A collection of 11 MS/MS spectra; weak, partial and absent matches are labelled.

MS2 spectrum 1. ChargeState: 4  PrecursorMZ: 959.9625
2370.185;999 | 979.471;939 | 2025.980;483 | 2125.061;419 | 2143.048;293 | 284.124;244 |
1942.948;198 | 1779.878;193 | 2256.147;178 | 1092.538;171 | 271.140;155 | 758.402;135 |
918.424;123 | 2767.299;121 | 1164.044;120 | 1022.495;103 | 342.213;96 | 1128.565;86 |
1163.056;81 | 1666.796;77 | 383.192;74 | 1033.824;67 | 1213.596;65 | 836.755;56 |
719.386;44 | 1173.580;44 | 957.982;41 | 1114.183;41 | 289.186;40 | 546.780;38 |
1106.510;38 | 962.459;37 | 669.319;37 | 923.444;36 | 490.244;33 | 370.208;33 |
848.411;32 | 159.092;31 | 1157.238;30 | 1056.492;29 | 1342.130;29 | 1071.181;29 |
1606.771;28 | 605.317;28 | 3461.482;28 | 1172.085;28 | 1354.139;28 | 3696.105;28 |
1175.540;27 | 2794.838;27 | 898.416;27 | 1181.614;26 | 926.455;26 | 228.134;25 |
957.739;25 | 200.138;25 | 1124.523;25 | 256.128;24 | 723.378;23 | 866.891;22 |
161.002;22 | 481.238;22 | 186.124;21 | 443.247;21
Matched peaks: 289.186 (y3), 758.402 (y8), 918.424 (y9), 1106.510 (y20 2+), 1163.056 (y21 2+), 923.444 (y25 3+), 271.140 (b3), 370.208 (b4), 1666.796 (b30 2+), 200.138 (y2-H2O), 481.238 (b5-NH3), 723.378 (b7-NH3), 342.213 (a4)
Potential peptides: {"VGNVQELSELSEQVLETLHDAM(+15.99)HETLC(+57.02)PGVTDAAK": "35%"}

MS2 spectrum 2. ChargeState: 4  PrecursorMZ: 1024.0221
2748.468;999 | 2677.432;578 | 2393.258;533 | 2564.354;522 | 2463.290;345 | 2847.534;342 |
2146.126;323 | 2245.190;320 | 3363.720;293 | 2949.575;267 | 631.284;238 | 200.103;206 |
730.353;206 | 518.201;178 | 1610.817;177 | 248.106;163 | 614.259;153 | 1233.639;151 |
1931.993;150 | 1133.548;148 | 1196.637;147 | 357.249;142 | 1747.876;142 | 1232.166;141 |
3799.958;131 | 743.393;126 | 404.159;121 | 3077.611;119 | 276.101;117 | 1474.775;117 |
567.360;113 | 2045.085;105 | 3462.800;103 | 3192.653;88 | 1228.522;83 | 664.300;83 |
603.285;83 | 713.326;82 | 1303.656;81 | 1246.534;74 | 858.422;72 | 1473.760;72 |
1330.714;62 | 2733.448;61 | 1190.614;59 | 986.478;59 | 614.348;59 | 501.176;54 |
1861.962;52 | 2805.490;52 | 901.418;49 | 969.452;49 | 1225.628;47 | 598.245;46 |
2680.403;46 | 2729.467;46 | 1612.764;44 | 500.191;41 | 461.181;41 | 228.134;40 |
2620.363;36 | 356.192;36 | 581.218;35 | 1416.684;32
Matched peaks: 357.249 (y3), 614.348 (y6), 743.393 (y7), 858.422 (y8), 986.478 (y9), 1133.548 (y10), 1303.656 (y12), 1473.760 (y14), 1610.817 (y15), 1747.876 (y16), 1931.993 (y18), 2045.085 (y19), 2146.126 (y20), 2245.190 (y21), 1196.637 (y22 2+), 2463.290 (y23), 1232.166 (y23 2+), 2564.354 (y24), 2677.432 (y25), 2748.468 (y26), 2847.534 (y27), 3077.611 (y29), 3192.653 (y30), 3363.720 (y32), 3462.800 (y33), 276.101 (b2), 404.159 (b3), 461.181 (b4), 518.201 (b5), 631.284 (b6), 730.353 (b7), 901.418 (b9), 1246.534 (b12), 969.452 (y9-NH3), 1330.714 (y25-NH3 2+), 3799.958 (y37-H2O), 500.191 (b5-H2O), 501.176 (b5-NH3), 614.259 (b6-NH3), 713.326 (b7-NH3), 1228.522 (b12-H2O), 1612.764 (b16-H2O), 248.106 (a2), 228.134 (internal GGL), 356.192 (internal QGGL), 1474.775 (y14 iso1)
Potential peptides: {"(+57.02)-SMQGGLVGNDETVALTAFVTIALHHGLAVFQDEGAEPLK": "50%", "SM(+57.02)QGGLVGNDETVALTAFVTIALHHGLAVFQDEGAEPLK": "15%"}
The peaks do not settle the modification site.

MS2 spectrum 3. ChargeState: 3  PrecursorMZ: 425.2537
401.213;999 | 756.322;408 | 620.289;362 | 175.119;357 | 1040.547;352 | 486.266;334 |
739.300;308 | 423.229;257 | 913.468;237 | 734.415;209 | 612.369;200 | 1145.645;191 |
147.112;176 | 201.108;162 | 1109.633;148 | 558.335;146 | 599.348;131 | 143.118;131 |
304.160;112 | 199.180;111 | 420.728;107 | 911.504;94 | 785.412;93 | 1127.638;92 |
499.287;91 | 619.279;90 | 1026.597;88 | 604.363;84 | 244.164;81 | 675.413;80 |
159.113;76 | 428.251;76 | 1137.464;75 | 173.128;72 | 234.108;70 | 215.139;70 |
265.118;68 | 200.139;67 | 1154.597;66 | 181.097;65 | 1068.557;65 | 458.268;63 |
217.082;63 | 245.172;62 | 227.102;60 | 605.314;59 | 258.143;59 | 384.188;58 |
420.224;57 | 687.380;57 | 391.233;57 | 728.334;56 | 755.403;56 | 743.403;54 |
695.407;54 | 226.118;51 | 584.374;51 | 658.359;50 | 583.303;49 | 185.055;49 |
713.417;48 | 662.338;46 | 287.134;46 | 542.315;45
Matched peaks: 147.112 (y1), 245.172 (y4 2+), 604.363 (y5), 486.266 (b4), 599.348 (b5), 785.412 (b7), 1026.597 (b9), 1127.638 (b10), 1109.633 (b10-H2O), 458.268 (a4)
Potential peptides: {"VRTELADK(+14.02)VTK": "75%", "VRTELADKVTK(+14.02)": "5%"}
The peaks do not settle the modification site.

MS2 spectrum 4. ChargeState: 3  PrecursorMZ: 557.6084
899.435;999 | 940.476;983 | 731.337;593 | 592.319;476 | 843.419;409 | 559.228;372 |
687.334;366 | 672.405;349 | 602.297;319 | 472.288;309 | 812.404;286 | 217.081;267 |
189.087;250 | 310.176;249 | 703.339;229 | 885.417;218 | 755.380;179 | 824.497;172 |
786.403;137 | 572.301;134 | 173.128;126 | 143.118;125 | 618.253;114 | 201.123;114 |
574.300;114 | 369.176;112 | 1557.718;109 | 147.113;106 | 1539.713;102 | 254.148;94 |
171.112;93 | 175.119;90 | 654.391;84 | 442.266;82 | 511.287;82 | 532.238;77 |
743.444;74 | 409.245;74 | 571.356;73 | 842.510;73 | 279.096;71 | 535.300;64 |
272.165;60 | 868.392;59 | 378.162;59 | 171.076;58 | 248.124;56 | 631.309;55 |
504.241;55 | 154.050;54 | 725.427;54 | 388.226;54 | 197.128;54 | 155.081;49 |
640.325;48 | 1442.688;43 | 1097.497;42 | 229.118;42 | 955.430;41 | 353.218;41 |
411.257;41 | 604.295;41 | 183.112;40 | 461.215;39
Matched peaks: 147.113 (y1), 310.176 (y2), 409.245 (y3), 572.301 (y4), 687.334 (y5), 786.403 (y6), 843.419 (y7), 940.476 (y8), 1442.688 (y12), 1557.718 (y13), 229.118 (b2), 442.266 (b4), 602.297 (b5), 731.337 (b6), 885.417 (b8), 1539.713 (y13-H2O), 353.218 (b3-H2O), 868.392 (b8-NH3), 201.123 (a2), 574.300 (a5), 703.339 (a6), 155.081 (internal PG), 254.148 (internal PGV), 279.096 (internal DY), 369.176 (internal PGVD), 532.238 (internal PGVDY), 631.309 (internal PGVDYV)
Potential peptides: {"LDK(+14.02)AC(+57.02)EPGVDYVYK": "85%"}

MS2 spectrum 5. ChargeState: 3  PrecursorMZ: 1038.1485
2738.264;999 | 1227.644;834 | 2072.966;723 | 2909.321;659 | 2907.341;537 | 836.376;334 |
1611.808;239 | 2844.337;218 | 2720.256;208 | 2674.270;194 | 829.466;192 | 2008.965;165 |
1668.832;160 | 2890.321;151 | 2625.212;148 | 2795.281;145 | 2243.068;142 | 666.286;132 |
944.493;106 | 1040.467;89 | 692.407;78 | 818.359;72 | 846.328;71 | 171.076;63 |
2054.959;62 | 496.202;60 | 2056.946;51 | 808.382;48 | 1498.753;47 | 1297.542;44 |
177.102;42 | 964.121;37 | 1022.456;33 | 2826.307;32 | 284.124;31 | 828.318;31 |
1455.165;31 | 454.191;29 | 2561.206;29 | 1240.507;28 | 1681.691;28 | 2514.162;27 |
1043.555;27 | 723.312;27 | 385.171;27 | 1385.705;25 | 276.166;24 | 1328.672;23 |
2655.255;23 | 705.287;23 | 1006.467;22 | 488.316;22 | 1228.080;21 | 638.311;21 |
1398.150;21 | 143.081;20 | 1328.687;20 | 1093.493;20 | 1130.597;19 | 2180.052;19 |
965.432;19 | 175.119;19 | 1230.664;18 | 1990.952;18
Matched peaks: 175.119 (y1), 276.166 (y2), 488.316 (y4), 692.407 (y6), 829.466 (y7), 944.493 (y8), 1043.555 (y9), 1130.597 (y10), 1227.644 (y11), 1328.687 (y12), 1385.705 (y13), 1498.753 (y14), 1611.808 (y15), 1668.832 (y16), 2072.966 (y20), 2243.068 (y22), 1228.080 (y24 2+), 2625.212 (y26), 2738.264 (y27), 2795.281 (y28), 1398.150 (y28 2+), 1040.467 (b11), 2008.965 (y20-CH4SO), 2054.959 (y20-H2O), 2561.206 (y26-CH4SO), 2674.270 (y27-CH4SO), 2720.256 (y27-H2O), 2844.337 (y29-CH4SO), 2890.321 (y29-H2O), 1022.456 (b11-H2O), 177.102 (a2), 143.081 (internal P(+15.99)G-CO), 171.076 (internal P(+15.99)G), 284.124 (internal P(+15.99)GP(+15.99)), 385.171 (internal P(+15.99)P(+15.99)GT), 454.191 (internal P(+15.99)GP(+15.99)P(+15.99)G), 496.202 (internal P(+15.99)P(+15.99)GPD)
Potential peptides: {"GFP(+15.99)GP(+15.99)P(+15.99)GPDGLP(+15.99)GSM(+15.99)GP(+15.99)P(+15.99)GTPSVDHGFLVTR": "70%"}

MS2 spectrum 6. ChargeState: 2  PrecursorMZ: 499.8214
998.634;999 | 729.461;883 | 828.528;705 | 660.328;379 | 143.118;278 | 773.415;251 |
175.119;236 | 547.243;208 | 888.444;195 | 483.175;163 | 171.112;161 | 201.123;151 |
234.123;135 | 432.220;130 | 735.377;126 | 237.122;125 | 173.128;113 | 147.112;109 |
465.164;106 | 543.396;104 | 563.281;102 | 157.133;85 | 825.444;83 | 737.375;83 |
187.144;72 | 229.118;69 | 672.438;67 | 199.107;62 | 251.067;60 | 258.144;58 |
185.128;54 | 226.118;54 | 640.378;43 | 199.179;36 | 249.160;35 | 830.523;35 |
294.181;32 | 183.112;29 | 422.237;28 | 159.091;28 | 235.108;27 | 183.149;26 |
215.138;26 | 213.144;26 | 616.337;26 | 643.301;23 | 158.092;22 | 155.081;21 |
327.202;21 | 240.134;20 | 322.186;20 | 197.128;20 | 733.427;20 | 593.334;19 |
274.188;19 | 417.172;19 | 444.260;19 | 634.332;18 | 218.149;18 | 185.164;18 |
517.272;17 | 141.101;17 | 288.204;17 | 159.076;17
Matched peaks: 175.119 (y1), 543.396 (y4), 672.438 (y5), 729.461 (y6), 828.528 (y7), 171.112 (b2), 327.202 (b4), 158.092 (y1-NH3), 143.118 (a2), 998.634 (parent)
Potential peptides: {"GLVGEIIK(+14.02)R": "85%"}

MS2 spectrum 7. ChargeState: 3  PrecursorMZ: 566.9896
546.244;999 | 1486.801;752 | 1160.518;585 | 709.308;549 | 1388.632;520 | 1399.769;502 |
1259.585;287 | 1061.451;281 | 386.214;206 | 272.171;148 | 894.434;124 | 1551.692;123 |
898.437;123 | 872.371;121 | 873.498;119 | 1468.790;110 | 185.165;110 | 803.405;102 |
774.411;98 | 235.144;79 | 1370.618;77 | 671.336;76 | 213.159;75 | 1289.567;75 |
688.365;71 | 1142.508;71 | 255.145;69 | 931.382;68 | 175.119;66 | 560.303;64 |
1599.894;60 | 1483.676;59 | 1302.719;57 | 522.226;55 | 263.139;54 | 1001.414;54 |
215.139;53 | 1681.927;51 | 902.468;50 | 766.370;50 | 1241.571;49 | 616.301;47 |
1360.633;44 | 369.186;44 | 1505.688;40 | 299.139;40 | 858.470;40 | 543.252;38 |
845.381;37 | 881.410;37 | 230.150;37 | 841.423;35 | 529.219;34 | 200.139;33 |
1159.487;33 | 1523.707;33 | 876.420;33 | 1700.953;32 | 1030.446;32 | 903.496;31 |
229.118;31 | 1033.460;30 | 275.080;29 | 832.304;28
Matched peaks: none made
Potential peptides: no peptide assigned

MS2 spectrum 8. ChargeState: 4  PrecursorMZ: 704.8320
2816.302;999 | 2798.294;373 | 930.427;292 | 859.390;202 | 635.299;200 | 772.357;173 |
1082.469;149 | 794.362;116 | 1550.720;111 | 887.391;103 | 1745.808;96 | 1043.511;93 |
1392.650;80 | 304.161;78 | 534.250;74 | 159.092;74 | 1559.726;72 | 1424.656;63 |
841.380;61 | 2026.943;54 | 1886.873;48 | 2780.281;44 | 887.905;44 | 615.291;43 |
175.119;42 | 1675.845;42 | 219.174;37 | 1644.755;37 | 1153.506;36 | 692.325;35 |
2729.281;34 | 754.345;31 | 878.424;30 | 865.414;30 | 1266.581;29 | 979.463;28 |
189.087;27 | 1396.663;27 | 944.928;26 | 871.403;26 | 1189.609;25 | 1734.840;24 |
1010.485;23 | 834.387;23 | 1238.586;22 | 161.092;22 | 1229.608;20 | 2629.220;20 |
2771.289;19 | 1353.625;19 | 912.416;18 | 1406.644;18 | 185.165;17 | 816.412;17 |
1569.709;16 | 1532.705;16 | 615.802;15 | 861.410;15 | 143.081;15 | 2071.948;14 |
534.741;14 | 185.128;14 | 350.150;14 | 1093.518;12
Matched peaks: 175.119 (y1), 304.161 (y2), 534.250 (y4), 635.299 (y5), 772.357 (y6), 859.390 (y7), 930.427 (y8), 1043.511 (y9), 615.291 (y10 2+), 1392.650 (y11), 1550.720 (y13), 1734.840 (y15), 2071.948 (y18), 2729.281 (y24), 189.087 (b2), 816.412 (b8), 1082.469 (b10), 1153.506 (b11), 1266.581 (b12), 1353.625 (b13), 1424.656 (b14), 1886.873 (b17), 754.345 (y6-H2O), 841.380 (y7-H2O), 912.416 (y8-H2O), 1532.705 (y13-H2O), 1406.644 (b14-H2O), 1569.709 (b15-H2O), 2026.943 (b19-H2O), 161.092 (a2), 1238.586 (a12), 1396.663 (a14), 2816.302 (parent), 185.128 (internal IA), 350.150 (internal YW), 159.092 (immonium W)
Potential peptides: {"STQDTVIALDALSAYWIASHTTEER with a calcium ion in place of two protons (+37.947 Da); the site is not settled": "90%"}

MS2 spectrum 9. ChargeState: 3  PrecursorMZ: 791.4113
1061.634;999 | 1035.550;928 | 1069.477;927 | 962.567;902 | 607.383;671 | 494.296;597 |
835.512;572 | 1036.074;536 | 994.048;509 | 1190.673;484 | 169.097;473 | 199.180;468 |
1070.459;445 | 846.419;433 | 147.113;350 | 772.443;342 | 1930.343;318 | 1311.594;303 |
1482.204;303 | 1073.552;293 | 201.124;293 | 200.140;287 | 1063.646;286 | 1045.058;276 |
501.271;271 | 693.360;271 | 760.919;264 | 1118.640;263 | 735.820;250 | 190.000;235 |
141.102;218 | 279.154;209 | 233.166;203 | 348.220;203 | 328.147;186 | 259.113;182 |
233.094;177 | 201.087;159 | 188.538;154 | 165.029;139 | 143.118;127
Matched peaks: 147.113 (y1), 494.296 (y4), 607.383 (y5), 962.567 (y8), 1061.634 (y9), 1190.673 (y10), 200.140 (b2), 1069.477 (b10), 1311.594 (b12)
Potential peptides: {"GK(+14.02)TMADSSYNLEVQNILSFLK": "35%"}

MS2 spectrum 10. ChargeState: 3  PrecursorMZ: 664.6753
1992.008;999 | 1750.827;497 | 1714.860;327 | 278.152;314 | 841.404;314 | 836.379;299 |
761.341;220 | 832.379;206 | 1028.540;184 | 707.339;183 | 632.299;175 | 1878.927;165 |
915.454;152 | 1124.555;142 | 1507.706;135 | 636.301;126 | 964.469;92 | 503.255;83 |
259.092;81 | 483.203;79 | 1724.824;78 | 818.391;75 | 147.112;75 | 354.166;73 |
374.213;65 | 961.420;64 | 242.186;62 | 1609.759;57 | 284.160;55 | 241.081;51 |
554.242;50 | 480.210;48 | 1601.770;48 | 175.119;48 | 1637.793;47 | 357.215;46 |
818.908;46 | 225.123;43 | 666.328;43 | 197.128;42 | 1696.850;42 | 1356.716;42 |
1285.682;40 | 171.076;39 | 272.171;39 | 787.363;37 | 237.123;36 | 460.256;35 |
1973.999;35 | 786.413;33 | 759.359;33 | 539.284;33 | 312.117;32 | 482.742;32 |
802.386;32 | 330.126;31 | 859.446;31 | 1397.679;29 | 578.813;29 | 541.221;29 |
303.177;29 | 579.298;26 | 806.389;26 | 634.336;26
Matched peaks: 147.112 (y1), 1028.540 (y8), 579.298 (y9 2+), 480.210 (b4), 964.469 (b8), 482.742 (b8 2+), 242.186 (y2-H2O), 818.391 (b7-NH3), 1992.008 (parent)
Potential peptides: {"AELKELLENEFHQILK with a calcium ion in place of two protons (+37.947 Da) (unlocalised)": "35%"}

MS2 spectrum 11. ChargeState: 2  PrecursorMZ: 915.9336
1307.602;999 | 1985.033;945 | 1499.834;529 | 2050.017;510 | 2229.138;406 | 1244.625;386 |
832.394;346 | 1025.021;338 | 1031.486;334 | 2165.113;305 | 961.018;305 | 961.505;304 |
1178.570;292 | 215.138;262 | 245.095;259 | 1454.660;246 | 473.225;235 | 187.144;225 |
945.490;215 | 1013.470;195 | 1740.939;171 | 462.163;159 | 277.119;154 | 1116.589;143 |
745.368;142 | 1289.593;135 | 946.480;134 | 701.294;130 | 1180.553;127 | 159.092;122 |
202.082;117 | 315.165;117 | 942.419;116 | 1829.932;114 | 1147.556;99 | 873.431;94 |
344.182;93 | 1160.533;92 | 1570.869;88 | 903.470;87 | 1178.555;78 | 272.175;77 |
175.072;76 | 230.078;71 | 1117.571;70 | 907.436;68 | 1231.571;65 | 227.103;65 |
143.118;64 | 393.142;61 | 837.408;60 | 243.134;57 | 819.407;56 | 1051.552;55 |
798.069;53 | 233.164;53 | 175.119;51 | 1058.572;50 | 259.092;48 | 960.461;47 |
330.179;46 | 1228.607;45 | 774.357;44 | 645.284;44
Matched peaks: 243.134 (b2), 344.182 (b3), 473.225 (b4), 873.431 (b7), 960.461 (b8), 1031.486 (b9), 1178.555 (b10), 1307.602 (b11), 1454.660 (b12), 1013.470 (b9-H2O), 1160.533 (b10-H2O), 1289.593 (b11-H2O), 215.138 (a2), 907.436 (parent-NH3 2+)
Potential peptides: {"ELTEEK(+14.02)ESAFEFLSSA": "60%", "ELTEEKE(+14.02)SAFEFLSSA": "15%", "ELTEE(+14.02)KESAFEFLSSA": "10%"}
The peaks do not settle the modification site.

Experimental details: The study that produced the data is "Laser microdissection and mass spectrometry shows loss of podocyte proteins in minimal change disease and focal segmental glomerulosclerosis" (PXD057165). Species of origin: Homo sapiens. The peptides result from digestion with trypsin. Acquired on Q Exactive.